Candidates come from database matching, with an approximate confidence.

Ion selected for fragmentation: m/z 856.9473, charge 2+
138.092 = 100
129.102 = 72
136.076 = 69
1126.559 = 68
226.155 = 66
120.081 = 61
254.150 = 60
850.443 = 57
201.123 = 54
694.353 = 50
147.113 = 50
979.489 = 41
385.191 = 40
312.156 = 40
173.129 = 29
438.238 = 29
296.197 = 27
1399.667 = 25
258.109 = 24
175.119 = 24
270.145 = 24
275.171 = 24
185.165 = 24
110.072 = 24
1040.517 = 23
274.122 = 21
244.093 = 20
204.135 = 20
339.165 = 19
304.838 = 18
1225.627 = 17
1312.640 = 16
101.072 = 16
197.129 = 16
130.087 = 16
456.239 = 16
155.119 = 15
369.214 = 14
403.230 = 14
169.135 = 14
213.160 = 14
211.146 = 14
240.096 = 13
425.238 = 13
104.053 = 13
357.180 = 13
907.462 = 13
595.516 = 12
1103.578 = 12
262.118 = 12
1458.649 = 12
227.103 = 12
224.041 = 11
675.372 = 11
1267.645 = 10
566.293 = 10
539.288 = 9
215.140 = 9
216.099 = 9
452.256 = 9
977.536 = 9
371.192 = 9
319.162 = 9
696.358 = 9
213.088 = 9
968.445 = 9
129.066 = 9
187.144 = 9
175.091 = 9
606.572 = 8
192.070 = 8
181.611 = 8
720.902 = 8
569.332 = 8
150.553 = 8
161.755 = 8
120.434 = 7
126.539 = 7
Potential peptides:
  ISLSSVFEGVGAYQAGK (99%)
Bond coverage: 12 of 16
Source protein: Dihydroxy-acid dehydratase (ilvD, P51785)
Observed mass: 1711.880 Da
Residues whose order the peaks leave open: I1-S2, L3-S4, G9-V10, G11-A12
Peak assignments:
147.113 y1
204.135 y2
275.171 y3
403.230 y4
566.293 y5
694.353 y7
850.443 y9
979.489 y10
1126.559 y11
1225.627 y12
1312.640 y13
201.123 b2
129.102 y1-H2O
130.087 y1-NH3
296.197 b3-H2O
569.332 b6-H2O
173.129 a2
101.072 immonium Q
120.081 immonium F
136.076 immonium Y

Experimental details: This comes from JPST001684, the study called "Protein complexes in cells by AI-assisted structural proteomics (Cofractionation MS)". The sample originates from Bacillus subtilis subsp. subtilis str. 168. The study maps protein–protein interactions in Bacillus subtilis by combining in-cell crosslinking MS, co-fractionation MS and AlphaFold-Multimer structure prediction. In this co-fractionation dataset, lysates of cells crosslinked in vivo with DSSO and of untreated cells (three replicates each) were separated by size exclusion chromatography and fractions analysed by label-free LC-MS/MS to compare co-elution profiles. Sample conditions: strain: 168. The protein sample was treated with trypsin for digestion. Instrument = Q Exactive.